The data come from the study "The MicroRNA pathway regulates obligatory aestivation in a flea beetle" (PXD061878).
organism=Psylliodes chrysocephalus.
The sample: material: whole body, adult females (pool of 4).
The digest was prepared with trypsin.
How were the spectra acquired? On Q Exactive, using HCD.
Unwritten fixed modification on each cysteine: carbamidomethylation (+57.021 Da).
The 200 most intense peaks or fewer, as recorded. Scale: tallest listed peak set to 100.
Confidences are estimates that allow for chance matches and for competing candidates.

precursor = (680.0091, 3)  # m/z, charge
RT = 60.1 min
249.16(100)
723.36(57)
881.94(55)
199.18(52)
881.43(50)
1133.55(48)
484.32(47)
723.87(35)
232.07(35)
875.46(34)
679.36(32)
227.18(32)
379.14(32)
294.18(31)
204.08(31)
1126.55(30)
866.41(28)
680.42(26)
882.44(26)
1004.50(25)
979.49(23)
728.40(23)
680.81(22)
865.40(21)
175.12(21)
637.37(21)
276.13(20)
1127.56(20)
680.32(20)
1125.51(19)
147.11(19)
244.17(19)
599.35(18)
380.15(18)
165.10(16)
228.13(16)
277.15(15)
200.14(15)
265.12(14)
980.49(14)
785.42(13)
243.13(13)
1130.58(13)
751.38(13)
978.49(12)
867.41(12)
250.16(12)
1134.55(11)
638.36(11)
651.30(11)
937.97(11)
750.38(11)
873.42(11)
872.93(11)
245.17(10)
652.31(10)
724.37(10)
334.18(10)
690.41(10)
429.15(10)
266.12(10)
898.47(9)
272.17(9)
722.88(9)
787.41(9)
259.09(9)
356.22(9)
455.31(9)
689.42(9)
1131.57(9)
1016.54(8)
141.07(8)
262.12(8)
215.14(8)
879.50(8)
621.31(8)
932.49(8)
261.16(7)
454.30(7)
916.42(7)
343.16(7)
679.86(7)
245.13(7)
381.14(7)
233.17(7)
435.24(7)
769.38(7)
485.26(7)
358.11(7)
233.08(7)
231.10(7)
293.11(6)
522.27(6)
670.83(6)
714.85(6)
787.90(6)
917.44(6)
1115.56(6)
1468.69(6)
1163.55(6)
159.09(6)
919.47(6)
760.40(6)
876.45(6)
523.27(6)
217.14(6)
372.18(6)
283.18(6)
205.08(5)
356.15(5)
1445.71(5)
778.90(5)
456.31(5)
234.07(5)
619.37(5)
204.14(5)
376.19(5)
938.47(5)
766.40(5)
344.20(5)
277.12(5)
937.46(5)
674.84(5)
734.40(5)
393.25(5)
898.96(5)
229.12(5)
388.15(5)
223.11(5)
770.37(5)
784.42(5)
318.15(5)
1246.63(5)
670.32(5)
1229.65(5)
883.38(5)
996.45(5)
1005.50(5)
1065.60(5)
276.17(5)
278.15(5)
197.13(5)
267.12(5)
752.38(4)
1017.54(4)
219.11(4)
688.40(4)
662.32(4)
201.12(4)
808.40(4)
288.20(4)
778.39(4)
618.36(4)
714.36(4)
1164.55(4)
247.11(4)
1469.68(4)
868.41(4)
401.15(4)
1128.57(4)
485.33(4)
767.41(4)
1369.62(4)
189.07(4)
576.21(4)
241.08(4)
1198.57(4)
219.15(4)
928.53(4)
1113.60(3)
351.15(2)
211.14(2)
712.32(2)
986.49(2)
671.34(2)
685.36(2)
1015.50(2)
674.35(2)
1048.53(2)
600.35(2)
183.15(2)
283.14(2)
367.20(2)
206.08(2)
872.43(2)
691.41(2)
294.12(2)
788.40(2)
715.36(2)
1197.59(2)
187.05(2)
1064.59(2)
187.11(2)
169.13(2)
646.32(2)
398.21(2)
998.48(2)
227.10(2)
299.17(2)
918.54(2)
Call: YIGMENTVNHLEPFVFK (99%)
Mass error: +1.2 ppm
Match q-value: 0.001
Protein match: Insulin-like growth factor-binding protein complex acid labile subunit (PSYICH_LOCUS2469, A0A9P0CKG2)
Identified fragments:
147.11 → y1
294.18 → y2
393.25 → y3
197.13 → y3^2
637.37 → y5
766.40 → y6
879.50 → y7
1016.54 → y8
1130.58 → y9
1229.65 → y10
722.88 → y12^2
787.41 → y13^2
881.43 → y15^2
937.97 → y16^2
277.15 → b2
334.18 → b3
872.93 → b15^2
276.17 → y2-H2O
714.36 → y12-NH3^2
778.39 → y13-H2O^2
778.90 → y13-NH3^2
872.43 → y15-H2O^2
937.46 → b16-H2O^2
249.16 → a2
344.20 → int. PFV
250.16 → a2 iso1
278.15 → b2 iso1
767.41 → y6 iso1
787.90 → y13^2 iso1
788.40 → y13^2 iso2
881.94 → y15^2 iso1
882.44 → y15^2 iso2
938.47 → y16^2 iso1
1017.54 → y8 iso1
Probable co-eluting peptide: LLEEFEDPVLR, 2+, precursor 680.37. Ions: y1 175.12, b2 227.18, y2 288.20, b3 356.22, y4 484.32, b4 485.26, y5 599.35, y6 728.40, y7 875.46, y8 1004.50, y9 1133.55, y10 1246.63